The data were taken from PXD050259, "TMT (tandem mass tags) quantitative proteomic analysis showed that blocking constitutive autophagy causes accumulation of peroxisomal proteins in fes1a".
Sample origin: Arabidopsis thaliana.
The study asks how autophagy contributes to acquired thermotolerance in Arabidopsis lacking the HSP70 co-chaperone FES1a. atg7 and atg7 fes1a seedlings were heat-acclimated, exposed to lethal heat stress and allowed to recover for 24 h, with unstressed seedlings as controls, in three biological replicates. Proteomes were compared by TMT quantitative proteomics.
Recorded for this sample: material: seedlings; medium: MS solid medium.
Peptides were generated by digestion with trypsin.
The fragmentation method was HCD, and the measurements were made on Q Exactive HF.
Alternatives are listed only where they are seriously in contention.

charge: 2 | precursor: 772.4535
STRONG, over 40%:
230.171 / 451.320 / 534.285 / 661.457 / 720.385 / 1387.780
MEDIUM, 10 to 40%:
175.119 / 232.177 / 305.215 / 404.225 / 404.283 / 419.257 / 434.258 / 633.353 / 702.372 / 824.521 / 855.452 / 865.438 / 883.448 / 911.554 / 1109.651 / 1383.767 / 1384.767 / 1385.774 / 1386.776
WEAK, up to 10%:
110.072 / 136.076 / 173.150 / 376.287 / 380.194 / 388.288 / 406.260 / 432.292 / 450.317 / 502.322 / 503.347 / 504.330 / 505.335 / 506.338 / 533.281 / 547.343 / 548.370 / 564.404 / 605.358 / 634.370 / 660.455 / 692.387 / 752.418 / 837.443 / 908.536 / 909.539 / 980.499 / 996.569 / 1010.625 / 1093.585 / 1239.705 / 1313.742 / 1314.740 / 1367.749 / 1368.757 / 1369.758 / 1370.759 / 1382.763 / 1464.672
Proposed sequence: (+304.21)-NDVSYPIK(+304.21)
P(correct): 0.99
Elemental formula: C58[13C]14H116N12[15N]4O20; Theoretical neutral mass: 1542.8903 Da; Precursor error: +1.4 ppm; Explained intensity: 54%; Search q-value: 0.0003; Stretches of unproven order: none
Peak assignments:
| m/z | ion |
|---|---|
| 451.320 | y1 |
| 564.404 | y2 |
| 661.457 | y3 |
| 824.521 | y4 |
| 911.554 | y5 |
| 1010.625 | y6 |
| 419.257 | b1 |
| 534.285 | b2 |
| 633.353 | b3 |
| 720.385 | b4 |
| 883.448 | b5 |
| 980.499 | b6 |
| 1093.585 | b7 |
| 702.372 | b4-H2O |
| 865.438 | b5-H2O |
| 605.358 | a3 |
| 692.387 | a4 |
| 855.452 | a5 |
| 136.076 | immonium Y |
| 305.215 | whole tag |